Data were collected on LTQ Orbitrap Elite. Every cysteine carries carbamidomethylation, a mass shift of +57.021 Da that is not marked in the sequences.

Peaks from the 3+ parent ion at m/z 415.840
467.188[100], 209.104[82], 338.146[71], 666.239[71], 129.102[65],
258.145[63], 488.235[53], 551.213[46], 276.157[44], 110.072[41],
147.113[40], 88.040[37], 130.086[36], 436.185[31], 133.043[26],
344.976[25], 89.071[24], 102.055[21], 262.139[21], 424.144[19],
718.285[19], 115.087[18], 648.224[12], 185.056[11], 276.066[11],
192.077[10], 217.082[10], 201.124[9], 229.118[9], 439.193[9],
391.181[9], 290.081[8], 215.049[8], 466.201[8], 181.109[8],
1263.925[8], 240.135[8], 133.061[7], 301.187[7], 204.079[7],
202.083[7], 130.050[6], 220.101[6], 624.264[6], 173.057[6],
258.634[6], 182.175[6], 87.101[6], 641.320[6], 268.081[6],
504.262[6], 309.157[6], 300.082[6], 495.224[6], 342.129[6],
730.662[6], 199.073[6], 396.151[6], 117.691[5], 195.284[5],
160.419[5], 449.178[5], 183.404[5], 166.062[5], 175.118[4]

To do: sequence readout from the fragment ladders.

The 3+ precursor at m/z 415.840 corresponds to a neutral mass of 1244.498 Da.

Here is the y series, read from the C-terminus and starting from water plus a proton (19.018):
y1 147.113: +128.095 = K
y2 276.157: +129.044 = E
y3 436.185: +160.028 = C(+57.02)
y4 551.213: +115.028 = D
y5 666.239: +115.026 = D
Delta (MH+ - last y): 579.27 = a gap, left open

The b ladder begins at 1.007 (a proton) and is read from the N-terminus:
b2 209.104: +208.097 = a gap, perhaps A + H
b3 338.146: +129.042 = E
b4 467.188: +129.042 = E

Given the precursor mass, the b ion at 467.188 and the y ion at 666.239 break bonds that are 113.09 apart: L/I

Putting the steps together: <gap 208.097>EELDDCEK. This is not a full sequence. Read L as L or I.

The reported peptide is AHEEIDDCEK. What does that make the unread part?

AH accounts for the 208.097 gap (calc. 208.096).
Calculated mass 1244.498 Da; observed 1244.498 Da.

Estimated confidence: 99%
Peaks accounted for:
* 467.188 = b_4
* 209.104 = b_2
* 338.146 = b_3
* 666.239 = y_5
* 129.102 = y_1-H2O
* 258.145 = y_2-H2O
* 551.213 = y_4
* 276.157 = y_2
* 110.072 = imm(H)
* 147.113 = y_1
* 88.040 = imm(D)
* 130.086 = y_1-NH3
* 436.185 = y_3
* 133.043 = imm(C(cam))
* 102.055 = imm(E)
* 648.224 = y_5-H2O
* 276.066 = internal DC
* 201.124 = internal ID-CO
* 229.118 = internal ID
* 439.193 = a_4
* 290.081 = internal CE
* 181.109 = a_2
* 396.151 = internal HEE
* 449.178 = b_4-H2O